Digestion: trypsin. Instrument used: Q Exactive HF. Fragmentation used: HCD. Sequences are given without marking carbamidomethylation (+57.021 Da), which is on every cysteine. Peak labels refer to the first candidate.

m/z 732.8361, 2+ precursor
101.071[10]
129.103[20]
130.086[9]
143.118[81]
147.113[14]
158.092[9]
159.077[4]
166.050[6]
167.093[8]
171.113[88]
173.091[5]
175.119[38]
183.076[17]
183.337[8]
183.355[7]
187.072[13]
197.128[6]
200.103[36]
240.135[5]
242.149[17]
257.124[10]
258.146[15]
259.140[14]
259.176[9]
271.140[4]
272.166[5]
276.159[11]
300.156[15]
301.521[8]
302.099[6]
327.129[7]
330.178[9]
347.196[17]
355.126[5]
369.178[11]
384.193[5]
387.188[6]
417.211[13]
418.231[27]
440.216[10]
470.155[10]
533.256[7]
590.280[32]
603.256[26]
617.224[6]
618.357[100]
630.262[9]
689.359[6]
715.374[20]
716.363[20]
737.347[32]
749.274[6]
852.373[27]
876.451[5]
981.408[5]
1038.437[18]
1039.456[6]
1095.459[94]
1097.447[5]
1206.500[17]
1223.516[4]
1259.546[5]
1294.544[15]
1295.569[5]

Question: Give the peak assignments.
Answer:
ion	m/z
y(11)	1095.459
b(2)	171.113
a(2)	143.118
int AQ	200.103
y(6)	590.280
y(7)	737.347
y(4)	418.231
y(8)	852.373
y(12)-H2O++	603.256
y(1)-H2O	129.103
y(10)	1038.437
y(3)	347.196
y(12)-NH3	1206.500
b(3)	242.149
y(13)	1294.544
y(2)-H2O	258.146
y(1)	147.113
int GE	187.072
y(7)++	369.178
y(2)	276.159
int AQG	257.124
imm. Q	101.071
y(1)-NH3	130.086
y(5)	533.256
int GED	302.099
y(9)	981.408
int GE-CO	159.077
y(12)	1223.516

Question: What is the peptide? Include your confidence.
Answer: AVAQGGEDFGDAAEK (confidence 0.99)

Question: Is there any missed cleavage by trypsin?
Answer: No, none.

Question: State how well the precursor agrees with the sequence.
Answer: The computed m/z is 732.8337; the error is therefore +3.3 ppm.

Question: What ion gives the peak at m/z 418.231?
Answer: The m/z 418.231 peak is y(4), meaning the last 4 residues (AAEK), charge 1+.

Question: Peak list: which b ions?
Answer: b2 and b3.